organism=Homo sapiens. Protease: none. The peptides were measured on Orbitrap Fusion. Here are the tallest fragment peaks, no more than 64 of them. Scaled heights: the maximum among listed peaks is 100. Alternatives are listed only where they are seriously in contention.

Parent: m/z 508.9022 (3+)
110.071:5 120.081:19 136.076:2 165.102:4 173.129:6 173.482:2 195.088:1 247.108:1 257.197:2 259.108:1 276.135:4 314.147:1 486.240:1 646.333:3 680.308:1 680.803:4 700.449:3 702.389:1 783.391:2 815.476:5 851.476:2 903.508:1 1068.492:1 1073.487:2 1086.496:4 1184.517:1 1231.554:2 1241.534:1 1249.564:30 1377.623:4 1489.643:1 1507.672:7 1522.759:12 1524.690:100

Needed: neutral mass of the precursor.
1523.685 Da [(m/z − 1.00728) × 3].

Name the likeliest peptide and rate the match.
FQYDSTHGKFHGT
Certainty: very strong, 99%

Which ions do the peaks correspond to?
314.15: y_3; 646.33: y_6; 783.39: y_7; 486.24: y_9²⁺; 1086.50: y_10; 1249.56: y_11; 1377.62: y_12; 276.14: b_2; 1068.49: y_10-H2O; 1231.55: y_11-H2O; 680.31: y_12-H2O²⁺; 680.80: y_12-NH3²⁺; 259.11: b_2-NH3; 1524.69: precursor; 110.07: Imm-H; 120.08: Imm-F; 136.08: Imm-Y